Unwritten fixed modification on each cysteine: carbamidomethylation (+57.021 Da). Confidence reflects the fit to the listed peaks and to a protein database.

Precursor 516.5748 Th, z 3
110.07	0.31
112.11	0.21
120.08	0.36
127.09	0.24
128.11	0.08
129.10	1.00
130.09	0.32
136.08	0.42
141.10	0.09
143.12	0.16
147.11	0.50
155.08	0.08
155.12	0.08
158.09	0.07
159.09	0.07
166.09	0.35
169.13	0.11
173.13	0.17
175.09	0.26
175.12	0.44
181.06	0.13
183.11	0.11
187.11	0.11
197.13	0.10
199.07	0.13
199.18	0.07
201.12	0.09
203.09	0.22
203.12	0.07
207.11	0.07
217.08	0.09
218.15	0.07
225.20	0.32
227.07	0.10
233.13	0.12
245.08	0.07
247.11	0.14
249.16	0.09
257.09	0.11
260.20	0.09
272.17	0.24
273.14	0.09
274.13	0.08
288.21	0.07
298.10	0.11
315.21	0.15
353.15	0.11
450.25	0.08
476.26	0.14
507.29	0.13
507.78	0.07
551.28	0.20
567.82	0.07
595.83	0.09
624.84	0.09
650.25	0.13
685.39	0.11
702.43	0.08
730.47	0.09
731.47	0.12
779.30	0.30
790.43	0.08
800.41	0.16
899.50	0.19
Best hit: EDAMAMVDHCLKK 99%
Modifications: only the fixed ones
Molecular formula: C63H106N18O21S3
Theoretical neutral mass: 1546.6942 Da
Precursor error: +5.4 ppm
Matched intensity: 29%
Cleavages seen: 6 of 12
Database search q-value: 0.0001
Protein: Matrin-3 (MATR3, P43243)
Residues: 543-555
Species: Homo sapiens
Neutral mass: 1546.703 Da
Stretches of unproven order: E1-D2, A3-M4, A5-M6, H9-K12
Labelled peaks:
- 129.10: y1-H2O
- 147.11: y1
- 130.09: y1-NH3
- 110.07: H immonium
- 551.28: y9 2+
- 800.41: y6
- 685.39: y5
- 298.10: b3-H2O
- 227.07: b2-H2O
- 217.08: a2
- 450.25: y7 2+
- 245.08: b2

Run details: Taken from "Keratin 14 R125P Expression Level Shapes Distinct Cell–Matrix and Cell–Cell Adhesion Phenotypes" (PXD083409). The sample was prepared from Homo sapiens. Experimental condition: material: integrin adhesion complexes from keratinocytes; time: 72 h culture; extract: DTBP-crosslinked integrin adhesion complex isolation, in-gel trypsin digestion. Protease: trypsin. Acquisition was done on Q Exactive HF.